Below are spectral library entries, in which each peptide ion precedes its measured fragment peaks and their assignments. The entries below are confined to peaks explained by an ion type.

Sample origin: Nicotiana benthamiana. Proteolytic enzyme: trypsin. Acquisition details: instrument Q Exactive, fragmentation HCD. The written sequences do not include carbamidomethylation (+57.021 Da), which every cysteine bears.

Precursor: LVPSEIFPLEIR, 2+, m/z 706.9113
157.099 | 14 "int PS-CO"
167.081 | 18 "int PS-H2O"
185.092 | 43 "int PS"
185.165 | 51 "a2"
213.159 | 24 "b2"
296.123 | 20 "int PSE-H2O"
314.134 | 49 "int PSE"
427.219 | 32 "int PSEI"
600.844 | 28 "y10²⁺"
627.383 | 70 "y5"
774.444 | 100 "y6"
887.530 | 32 "y7"
1016.572 | 27 "y8"
1103.610 | 39 "y9"
1200.665 | 54 "y10"
Assignment confidence: 99%

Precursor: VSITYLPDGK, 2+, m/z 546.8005
159.113 | 21 "a2"
187.108 | 14 "b2"
187.144 | 13 "int IT-CO"
204.134 | 18 "y2"
215.139 | 11 "int IT"
398.202 | 14 "y4-H2O"
416.215 | 100 "y4"
529.295 | 23 "y5"
692.360 | 25 "y6"
793.417 | 56 "y7"
906.492 | 26 "y8"
993.520 | 14 "y9"
Assignment confidence: 99%